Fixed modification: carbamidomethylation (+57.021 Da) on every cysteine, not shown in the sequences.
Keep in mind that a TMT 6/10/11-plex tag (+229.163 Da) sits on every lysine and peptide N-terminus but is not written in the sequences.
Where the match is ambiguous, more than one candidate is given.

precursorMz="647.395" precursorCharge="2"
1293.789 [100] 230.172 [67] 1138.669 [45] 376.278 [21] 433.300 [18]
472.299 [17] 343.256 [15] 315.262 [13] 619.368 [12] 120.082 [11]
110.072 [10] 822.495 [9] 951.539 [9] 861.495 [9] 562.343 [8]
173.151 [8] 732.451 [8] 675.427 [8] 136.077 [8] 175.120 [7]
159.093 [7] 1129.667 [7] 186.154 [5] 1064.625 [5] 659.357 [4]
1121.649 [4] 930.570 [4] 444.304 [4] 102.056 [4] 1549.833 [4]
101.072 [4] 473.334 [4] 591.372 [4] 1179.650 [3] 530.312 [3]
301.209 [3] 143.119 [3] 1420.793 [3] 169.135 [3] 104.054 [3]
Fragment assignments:
y1	376.278
y2	433.300
y3	562.343
y4	675.427
y5	822.495
y6	951.539
b1	343.256
b2	472.299
b3	619.368
b4	732.451
b5	861.495
a1	315.262
a2	444.304
a3	591.372
precursor	1293.789
immonium E	102.056
immonium F	120.082
cleaved tag	230.172
Putative peptide: LEFLEGK [0.99]
PTMs: only the fixed ones
Intensity explained: 70%
Bond coverage: 6 of 6
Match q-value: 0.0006
Observed mass: 1292.775 Da
Specificity: one end was not made by the enzyme

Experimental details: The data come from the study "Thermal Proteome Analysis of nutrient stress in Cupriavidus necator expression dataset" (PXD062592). Taxon: Cupriavidus necator H16. Sample conditions: strain: H16; material: cells. Enzyme used for proteolysis: trypsin. The instrument in this experiment was Q Exactive. Multiply charged fragments may be listed at their singly charged m/z, since the data were charge-deconvoluted.